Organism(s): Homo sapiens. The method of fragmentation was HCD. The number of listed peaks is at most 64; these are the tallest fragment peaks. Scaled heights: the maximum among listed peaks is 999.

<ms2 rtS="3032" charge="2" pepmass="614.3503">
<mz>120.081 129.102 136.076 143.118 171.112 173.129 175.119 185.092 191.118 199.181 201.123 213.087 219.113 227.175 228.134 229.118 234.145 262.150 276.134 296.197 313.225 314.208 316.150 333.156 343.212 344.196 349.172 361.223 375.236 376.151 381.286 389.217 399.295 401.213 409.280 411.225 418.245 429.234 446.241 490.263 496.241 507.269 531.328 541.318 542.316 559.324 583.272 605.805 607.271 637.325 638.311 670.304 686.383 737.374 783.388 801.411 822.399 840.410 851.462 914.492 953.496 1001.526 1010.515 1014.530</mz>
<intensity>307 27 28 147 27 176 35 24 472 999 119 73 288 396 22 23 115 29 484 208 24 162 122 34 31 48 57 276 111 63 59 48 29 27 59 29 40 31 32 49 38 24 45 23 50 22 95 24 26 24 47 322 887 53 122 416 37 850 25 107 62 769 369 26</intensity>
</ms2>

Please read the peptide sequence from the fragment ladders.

The 2+ precursor ion, m/z 614.3503, has neutral mass 1226.686 Da.

y ions, from the C-terminus, starting at water plus a proton (19.018):
y1 175.119: +156.101 = R
y2 262.150: +87.031 = S
y3 375.236: +113.086 = L/I
y4 490.263: +115.027 = D
y6 686.383: +196.120 = a gap that fits P + V (order open)
y7 801.411: +115.028 = D
y8 914.492: +113.081 = L/I
y9 1001.526: +87.034 = S
Subtract the last y ion from the whole peptide (MH+): 226.17 = maybe L/I + L/I

b series, read from the N-terminus, beginning at a proton (1.007):
b2 227.175: +226.168 = maybe L/I + L/I
b3 314.208: +87.033 = S
b5 542.316: +228.108 = a gap that fits D + L/I, or E + V, or M + P (order open)

From these steps alone: [226.168]SLD[196.120]DLSR. L is written for L/I.

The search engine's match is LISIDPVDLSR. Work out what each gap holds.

226.168 Da is LI, whose residues add up to 226.168.
196.120 Da is PV, whose residues add up to 196.121.
Its calculated mass is 1226.687 Da, and the precursor gives 1226.686.

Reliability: confident
Explained peaks: 173.129 int(IS-CO) | 175.119 y1 | 185.092 int(DP-CO) | 199.181 a2 | 201.123 int(IS) | 213.087 int(DP) | 227.175 b2 | 229.118 int(ID) | 262.150 y2 | 296.197 b3-H2O | 314.208 b3 | 316.150 int(SID) | 375.236 y3 | 401.213 y7++ | 409.280 b4-H2O | 429.234 int(ISID) | 490.263 y4 | 542.316 b5 | 686.383 y6 | 801.411 y7 | 914.492 y8 | 1001.526 y9
Further peaks fit a co-eluting peptide: AFGIGLSSFDSK/2 at m/z 614.81, with 219.113 b2 | 234.145 y2 | 276.134 b3 | 349.172 y3 | 389.217 b4 | 446.241 b5 | 496.241 y4 | 559.324 b6 | 583.272 y5 | 670.304 y6 | 783.388 y7 | 840.410 y8 | 953.496 y9 | 1010.515 y10